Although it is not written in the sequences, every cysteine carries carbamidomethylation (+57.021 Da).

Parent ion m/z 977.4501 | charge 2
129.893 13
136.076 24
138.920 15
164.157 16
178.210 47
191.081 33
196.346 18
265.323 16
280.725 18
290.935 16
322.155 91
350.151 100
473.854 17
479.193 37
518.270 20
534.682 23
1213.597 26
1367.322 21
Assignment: YWEYVYEDTM[+15.9949]NLIAK, 0.60; or other, 0.40
Neutral mass: 1952.886 Da
Ions assigned:
1213.597,y10
350.151,b2
479.193,b3
322.155,a2
136.076,imm. Y

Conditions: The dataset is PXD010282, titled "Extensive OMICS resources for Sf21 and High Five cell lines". Species listed for the study: Spodoptera frugiperda and Trichoplusia ni. The sample: strain: High Five; material: cells; extract: tryptic peptides, high pH reversed-phase prefractionated; method: MaxQuant Andromeda peak list, HCD FTMS. Digested with trypsin. Multiply charged fragments may be listed at their singly charged m/z, since the data were charge-deconvoluted.